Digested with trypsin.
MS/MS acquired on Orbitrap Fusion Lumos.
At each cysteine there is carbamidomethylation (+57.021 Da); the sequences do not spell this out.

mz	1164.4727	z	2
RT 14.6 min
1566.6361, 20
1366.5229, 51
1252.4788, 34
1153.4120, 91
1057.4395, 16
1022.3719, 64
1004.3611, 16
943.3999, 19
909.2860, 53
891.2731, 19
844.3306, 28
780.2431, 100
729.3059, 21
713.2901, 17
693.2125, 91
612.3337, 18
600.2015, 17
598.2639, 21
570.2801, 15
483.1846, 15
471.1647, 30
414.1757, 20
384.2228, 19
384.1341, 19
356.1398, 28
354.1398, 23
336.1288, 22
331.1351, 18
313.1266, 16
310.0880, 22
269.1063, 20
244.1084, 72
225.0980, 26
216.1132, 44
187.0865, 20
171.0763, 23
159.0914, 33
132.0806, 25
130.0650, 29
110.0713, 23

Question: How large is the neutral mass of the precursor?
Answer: Subtract 1.00728 from the m/z and multiply the result by 2: 2326.931 Da.

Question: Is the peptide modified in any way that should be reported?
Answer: None to report.

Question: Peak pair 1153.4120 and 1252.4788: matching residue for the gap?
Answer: The gap equals 99.0668 and corresponds to valine (V), which has a residue mass of 99.0684.

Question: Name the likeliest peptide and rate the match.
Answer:
1) GWSTSENSLNVMLESHMDCM - very strong

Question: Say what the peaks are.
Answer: immonium H (110.0713); immonium W (159.0914); a2 (216.1132); internal-SH (225.0980); b2 (244.1084); internal-HM (269.1063); y2 (310.0880); b3-H2O (313.1266); b3 (331.1351); internal-ESH-H2O (336.1288); internal-ESH (354.1398); internal-SHM (356.1398); internal-HMD (384.1341); b4-H2O (414.1757); internal-SHMD (471.1647); y5 (693.2125); y6 (780.2431); y7-H2O (891.2731); y7 (909.2860); y8-H2O (1004.3611); y8 (1022.3719); y9 (1153.4120); y10 (1252.4788); y11 (1366.5229); y13 (1566.6361)

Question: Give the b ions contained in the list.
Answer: b2 and b3.

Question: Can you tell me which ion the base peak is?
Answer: Assignment for m/z 780.2431: y6, i.e. the last 6 residues (SHMDCM), charge 1+.

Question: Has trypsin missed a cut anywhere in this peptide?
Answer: Missed cleavages: none.

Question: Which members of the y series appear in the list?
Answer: y2, y5, y6, y7, y8, y9, y10, y11 and y13.